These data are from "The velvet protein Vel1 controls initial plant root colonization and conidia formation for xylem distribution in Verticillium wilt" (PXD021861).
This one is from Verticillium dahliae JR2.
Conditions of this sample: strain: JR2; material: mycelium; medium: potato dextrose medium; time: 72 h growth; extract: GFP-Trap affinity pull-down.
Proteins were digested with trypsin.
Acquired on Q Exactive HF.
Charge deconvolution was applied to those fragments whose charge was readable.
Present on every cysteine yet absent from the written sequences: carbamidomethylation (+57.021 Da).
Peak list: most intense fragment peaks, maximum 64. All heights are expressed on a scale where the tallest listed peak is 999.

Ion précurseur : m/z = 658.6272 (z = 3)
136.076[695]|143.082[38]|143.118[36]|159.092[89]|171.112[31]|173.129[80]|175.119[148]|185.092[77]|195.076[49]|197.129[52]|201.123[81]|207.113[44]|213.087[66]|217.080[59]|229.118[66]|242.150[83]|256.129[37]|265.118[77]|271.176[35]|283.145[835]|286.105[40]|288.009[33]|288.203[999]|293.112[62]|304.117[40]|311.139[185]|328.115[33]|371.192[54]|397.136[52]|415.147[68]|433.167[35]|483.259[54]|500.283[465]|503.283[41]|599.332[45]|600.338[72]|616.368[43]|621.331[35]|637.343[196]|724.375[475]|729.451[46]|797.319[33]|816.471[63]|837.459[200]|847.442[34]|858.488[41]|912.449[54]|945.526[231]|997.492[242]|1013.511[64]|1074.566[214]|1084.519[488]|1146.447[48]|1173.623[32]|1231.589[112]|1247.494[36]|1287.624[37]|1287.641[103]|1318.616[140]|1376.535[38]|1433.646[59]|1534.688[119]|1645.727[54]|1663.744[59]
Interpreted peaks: 175.119: y1 +R, 288.203: y2 +I, 500.283: y4 +PD, 637.343: y5 +H, 724.375: y6 +S, 837.459: y7 +I, 997.492: y8 +C, 1084.519: y9 +S, 1231.589: y10 +F, 1318.616: y11 +S, 1433.646: y12 +D, 1534.688: y13 +T, 1663.744: y14 +E, 311.139: b2 +FY, 271.176: y2-NH3, 483.259: y4-NH3, 1645.727: y14-H2O, 283.145: a2, 173.129: int(IS-CO), 185.092: int(PD-CO), 201.123: int(IS), 213.087: int(PD), 217.080: int(TD), 229.118: int(DI), 265.118: int(YE-CO), 293.112: int(YE), 136.076: imm Y
Leading candidate: FYETDSFSCISHPDIR (99%)
Mods: only the fixed ones | Precursor error: -1.4 ppm | Share of listed intensity explained: 74% | Cleavages seen: 13 of 15